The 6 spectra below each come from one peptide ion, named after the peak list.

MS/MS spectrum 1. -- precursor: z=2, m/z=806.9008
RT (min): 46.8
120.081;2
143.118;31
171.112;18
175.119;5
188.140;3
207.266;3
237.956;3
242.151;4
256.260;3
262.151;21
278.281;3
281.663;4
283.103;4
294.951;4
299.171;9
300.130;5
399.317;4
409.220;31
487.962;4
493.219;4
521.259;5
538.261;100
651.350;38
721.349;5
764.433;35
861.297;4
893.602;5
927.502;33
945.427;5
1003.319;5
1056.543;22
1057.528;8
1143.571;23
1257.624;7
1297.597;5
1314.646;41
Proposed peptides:
  GLQGNSEYLIEFSR, almost certain
Precursor error: -1.4 ppm; Protein: Cingulin-like protein 1 (CGNL1, Q0VF96); Position in protein: 396-409
Fragment assignments: y(4) at 538.261, y(11) at 1314.646, y(5) at 651.350, y(6) at 764.433, y(7) at 927.502, a(2) at 143.118, y(3) at 409.220, y(9) at 1143.571, y(8) at 1056.543, y(2) at 262.151, b(2) at 171.112, b(3) at 299.171, b(10)-H2O at 1057.528, y(10) at 1257.624, int. QGN at 300.130, b(9)-NH3 at 945.427, y(11)-NH3 at 1297.597, y(1) at 175.119, int. LQ at 242.151, F immonium at 120.081

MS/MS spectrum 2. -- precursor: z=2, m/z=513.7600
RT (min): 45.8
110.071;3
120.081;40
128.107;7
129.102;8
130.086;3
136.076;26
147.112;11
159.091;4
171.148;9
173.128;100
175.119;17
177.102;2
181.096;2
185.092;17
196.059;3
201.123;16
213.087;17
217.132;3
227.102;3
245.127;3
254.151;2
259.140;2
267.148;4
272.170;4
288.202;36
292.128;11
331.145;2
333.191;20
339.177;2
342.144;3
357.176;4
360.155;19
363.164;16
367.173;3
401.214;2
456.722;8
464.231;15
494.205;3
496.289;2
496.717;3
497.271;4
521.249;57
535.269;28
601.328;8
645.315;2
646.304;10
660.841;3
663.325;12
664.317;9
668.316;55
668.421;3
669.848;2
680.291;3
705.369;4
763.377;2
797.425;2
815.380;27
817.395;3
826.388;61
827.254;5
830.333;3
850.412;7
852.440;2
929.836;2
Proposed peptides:
  SIYQAMWK, highly likely
Precursor error: +4.9 ppm; Protein: Epiplakin (EPPK1, P58107)
Fragment assignments: a(2) at 173.128, y(6) at 826.388, y(4) at 535.269, Y immonium at 136.076, y(2) at 333.191, b(2) at 201.123, int. YQA at 363.164, y(3) at 464.231, y(5) at 663.325, y(1) at 147.112, y(5)-NH3 at 646.304, y(1)-H2O at 129.102, W immonium at 159.091, int. YQAM at 494.205, y(1)-NH3 at 130.086

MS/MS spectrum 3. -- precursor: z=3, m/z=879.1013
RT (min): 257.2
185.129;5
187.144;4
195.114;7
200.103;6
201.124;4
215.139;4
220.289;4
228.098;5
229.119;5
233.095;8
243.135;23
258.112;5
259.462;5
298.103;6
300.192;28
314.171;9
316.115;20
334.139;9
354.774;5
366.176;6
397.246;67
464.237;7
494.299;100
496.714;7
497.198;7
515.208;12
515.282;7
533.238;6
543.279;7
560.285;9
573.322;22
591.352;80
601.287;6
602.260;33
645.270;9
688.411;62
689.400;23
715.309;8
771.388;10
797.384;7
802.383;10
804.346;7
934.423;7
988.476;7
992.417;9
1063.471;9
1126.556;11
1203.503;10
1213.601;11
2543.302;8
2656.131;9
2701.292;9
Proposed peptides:
  EDAAQFAAGMASALEALEGGGPPPPPAL, highly likely
Precursor error: +7.0 ppm; Protein: Vasodilator-stimulated phosphoprotein (VASP, P50552); Position in protein: 97-124
Fragment assignments: y(5) at 494.299, y(6) at 591.352, y(4) at 397.246, y(7) at 688.411, y(3) at 300.192, int. LE at 243.135, b(3) at 316.115, b(5) at 515.208, b(13)-H2O at 1203.503, b(10) at 992.417, int. ALE at 314.171, b(7)-H2O at 715.309, b(5)-H2O at 497.198, int. PP at 195.114, b(8) at 804.346, b(3)-H2O at 298.103, int. AQ at 200.103, y(2)-H2O at 185.129, int. DAA at 258.112, int. LE-CO at 215.139

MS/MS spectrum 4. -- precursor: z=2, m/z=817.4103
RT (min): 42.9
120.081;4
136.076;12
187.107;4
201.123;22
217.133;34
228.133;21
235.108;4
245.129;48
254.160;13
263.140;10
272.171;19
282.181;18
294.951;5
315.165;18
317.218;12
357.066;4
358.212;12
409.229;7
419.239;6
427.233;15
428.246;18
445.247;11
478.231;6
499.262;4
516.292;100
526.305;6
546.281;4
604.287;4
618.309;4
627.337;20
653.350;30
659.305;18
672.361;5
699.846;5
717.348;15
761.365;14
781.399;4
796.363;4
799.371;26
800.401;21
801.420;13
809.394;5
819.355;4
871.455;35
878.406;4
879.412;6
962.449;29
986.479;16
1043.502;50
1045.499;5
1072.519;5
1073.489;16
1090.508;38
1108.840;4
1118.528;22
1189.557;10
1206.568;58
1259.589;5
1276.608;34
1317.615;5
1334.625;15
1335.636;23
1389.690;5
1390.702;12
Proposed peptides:
  ISVQYGDAFHPRPF, almost certain
Precursor error: +0.7 ppm; Protein: GTP-binding protein Rhes (RASD2, Q96D21); Position in protein: 204-217
Fragment assignments: y(4) at 516.292, y(10) at 1206.568, y(9) at 1043.502, y(2)-H2O at 245.129, y(7) at 871.455, y(5) at 653.350, y(11) M+1 at 1335.636, b(2) at 201.123, b(10) at 1118.528, int. VQ at 228.133, int. SVQ at 315.165, b(4) at 428.246, b(3)-H2O at 282.181, y(11)-NH3++ at 659.305, y(8) at 986.479, y(12)++ at 717.348, y(11) at 1334.625, int. PR at 254.160, Y immonium at 136.076, y(2) at 263.140, int. SVQY at 478.231, y(3) at 419.239, y(4)-NH3 at 499.262, int. SV at 187.107, F immonium at 120.081

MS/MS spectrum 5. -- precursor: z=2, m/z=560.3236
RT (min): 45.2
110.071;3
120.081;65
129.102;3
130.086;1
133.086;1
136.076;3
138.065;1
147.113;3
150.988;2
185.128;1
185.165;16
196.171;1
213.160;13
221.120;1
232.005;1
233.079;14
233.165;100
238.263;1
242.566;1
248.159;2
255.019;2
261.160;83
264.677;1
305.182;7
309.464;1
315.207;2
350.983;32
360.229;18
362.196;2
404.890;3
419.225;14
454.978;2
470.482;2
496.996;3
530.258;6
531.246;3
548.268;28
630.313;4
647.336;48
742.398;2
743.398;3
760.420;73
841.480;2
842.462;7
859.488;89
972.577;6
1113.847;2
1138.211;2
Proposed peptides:
  FLVLVENGTK, almost certain
Precursor error: -0.8 ppm; Protein: Ribosome assembly protein METTL17, mitochondrial (METTL17, Q9H7H0); Position in protein: 291-300
Fragment assignments: a(2) at 233.165, y(8) at 859.488, b(2) at 261.160, y(7) at 760.420, F immonium at 120.081, y(6) at 647.336, y(5) at 548.268, b(3) at 360.229, int. LV-CO at 185.165, y(4) at 419.225, int. LV at 213.160, y(3) at 305.182, y(8)-NH3 at 842.462, y(5)-H2O at 530.258, y(9) at 972.577, y(6)-NH3 at 630.313, y(1)-H2O at 129.102, y(5)-NH3 at 531.246, y(7)-NH3 at 743.398, y(1) at 147.113, y(8)-H2O at 841.480, y(2) at 248.159, y(1)-NH3 at 130.086

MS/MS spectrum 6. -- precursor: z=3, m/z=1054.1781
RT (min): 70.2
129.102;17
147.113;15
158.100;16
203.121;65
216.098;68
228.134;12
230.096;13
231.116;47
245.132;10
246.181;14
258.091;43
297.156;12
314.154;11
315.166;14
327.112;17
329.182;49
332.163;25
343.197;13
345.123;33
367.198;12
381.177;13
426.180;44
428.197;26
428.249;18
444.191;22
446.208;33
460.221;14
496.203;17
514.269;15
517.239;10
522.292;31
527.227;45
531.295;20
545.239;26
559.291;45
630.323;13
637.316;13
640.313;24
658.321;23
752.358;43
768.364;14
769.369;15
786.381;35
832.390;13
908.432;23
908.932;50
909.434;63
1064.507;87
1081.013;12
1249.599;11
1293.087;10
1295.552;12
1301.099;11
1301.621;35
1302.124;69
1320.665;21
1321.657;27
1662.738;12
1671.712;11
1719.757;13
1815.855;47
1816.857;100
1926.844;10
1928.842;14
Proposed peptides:
  MVTNLPC[Carbamidomethyl]SVTLQPGPEDAGKPC[Carbamidomethyl]GIDFEVK at M+1, highly likely
Protein: Arrestin-C (ARR3, P36575); Position in protein: 116-144
Fragment assignments: y(17) M+1 at 1816.857, y(9) at 1064.507, a(2) at 203.121, y(17)++ M+2 at 909.434, y(17)++ M+1 at 908.932, int. TNL at 329.182, b(2) at 231.116, y(17) at 1815.855, b(5) at 559.291, int. PC[Carbamidomethyl]S at 345.123, b(4) at 446.208, y(4) at 522.292, y(12) M+1 at 1321.657, int. PC[Carbamidomethyl]SVT at 545.239, b(4)-H2O at 428.197, b(3) at 332.163, int. PC[Carbamidomethyl]SVTL at 658.321, y(17)++ at 908.432, int. PC[Carbamidomethyl]SV at 444.191, y(12) at 1320.665, a(5) at 531.295, int. VTNL at 428.249, int. PC[Carbamidomethyl]S-H2O at 327.112, int. PGPED at 496.203, y(1)-H2O at 129.102, y(1) at 147.113, int. VTN at 315.166, y(2) at 246.181, int. PGPE at 381.177, int. TLQ at 343.197, y(5) at 637.316, int. VTN-H2O at 297.156, b(3)-H2O at 314.154

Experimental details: Organism(s): Homo sapiens. For these spectra the fragmentation method was HCD.